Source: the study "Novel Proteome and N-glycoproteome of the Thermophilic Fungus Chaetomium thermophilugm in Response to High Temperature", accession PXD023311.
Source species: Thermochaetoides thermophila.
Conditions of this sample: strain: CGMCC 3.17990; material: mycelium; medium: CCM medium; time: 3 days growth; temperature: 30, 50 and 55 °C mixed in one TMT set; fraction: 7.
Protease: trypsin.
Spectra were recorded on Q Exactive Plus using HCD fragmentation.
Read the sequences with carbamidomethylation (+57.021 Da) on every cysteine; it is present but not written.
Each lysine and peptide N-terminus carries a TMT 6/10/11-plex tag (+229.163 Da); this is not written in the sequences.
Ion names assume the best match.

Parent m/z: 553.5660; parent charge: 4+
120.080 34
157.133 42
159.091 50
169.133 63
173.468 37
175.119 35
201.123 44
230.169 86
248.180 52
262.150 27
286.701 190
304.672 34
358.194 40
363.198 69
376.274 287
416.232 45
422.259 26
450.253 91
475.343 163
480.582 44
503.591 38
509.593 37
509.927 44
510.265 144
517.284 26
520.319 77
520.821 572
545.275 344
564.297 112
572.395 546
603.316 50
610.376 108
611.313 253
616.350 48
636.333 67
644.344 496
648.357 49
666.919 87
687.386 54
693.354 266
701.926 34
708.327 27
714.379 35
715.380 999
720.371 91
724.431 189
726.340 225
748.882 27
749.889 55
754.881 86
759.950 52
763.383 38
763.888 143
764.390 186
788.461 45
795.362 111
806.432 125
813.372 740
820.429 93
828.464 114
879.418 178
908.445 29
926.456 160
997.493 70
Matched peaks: 376.274: y1 | 475.343: y2 | 572.395: y3 | 286.701: y3²⁺ | 610.376: y9²⁺ | 666.919: y10²⁺ | 724.431: y11²⁺ | 759.950: y12²⁺ | 788.461: y13²⁺ | 450.253: b2 | 636.333: b3 | 693.354: b4 | 764.390: b5 | 879.418: b6 | 603.316: b9²⁺ | 720.371: b11²⁺ | 480.582: b11³⁺ | 763.888: b12²⁺ | 509.593: b12³⁺ | 820.429: b13²⁺ | 754.881: b12-H2O²⁺ | 422.259: a2 | 159.091: imm W | 230.169: tag ion | 509.927: b12³⁺ iso1
Candidates:
- GYWGAN[+0.9840]LGRPHSLPVK | very strong, 99%
Calculated monoisotopic mass: 2210.2366 Da
Share of listed intensity explained: 37%
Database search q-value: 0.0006
Measured neutral mass: 2210.235 Da
Residues the ladder does not order: G1-Y2, G8-R9, P10-H11